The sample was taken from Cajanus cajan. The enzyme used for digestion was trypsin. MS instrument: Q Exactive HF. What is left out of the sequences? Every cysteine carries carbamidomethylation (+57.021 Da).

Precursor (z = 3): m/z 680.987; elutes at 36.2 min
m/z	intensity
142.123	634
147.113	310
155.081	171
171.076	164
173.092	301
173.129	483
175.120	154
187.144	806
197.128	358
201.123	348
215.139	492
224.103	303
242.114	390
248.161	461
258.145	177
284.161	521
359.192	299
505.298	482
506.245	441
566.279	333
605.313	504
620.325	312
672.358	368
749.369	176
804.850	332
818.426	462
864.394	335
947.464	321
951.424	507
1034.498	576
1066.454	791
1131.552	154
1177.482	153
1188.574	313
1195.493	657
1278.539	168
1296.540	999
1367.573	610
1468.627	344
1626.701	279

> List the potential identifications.
* ITSLGTTATEDSDEDTKEK	0.99

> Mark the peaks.
- 147.113: y1
- 505.298: y4
- 620.325: y5
- 749.369: y6
- 864.394: y7
- 951.424: y8
- 1066.454: y9
- 1195.493: y10
- 1296.540: y11
- 1367.573: y12
- 1468.627: y13
- 1626.701: y15
- 215.139: b2
- 258.145: y2-H2O
- 1177.482: y10-H2O
- 1278.539: y11-H2O
- 804.850: y15-H2O++
- 197.128: b2-H2O
- 284.161: b3-H2O
- 187.144: a2
- 173.129: internal SL-CO
- 201.123: internal SL
- 359.192: internal TKE
Further peaks fit a co-eluting peptide: ATGPSENVVEETK, charge 2, m/z 680.83; its peaks: b2 173.092, y2 248.161, y4 506.245, y5 605.313, y7 818.426, y8 947.464, y9 1034.498, y10 1131.552, y11 1188.574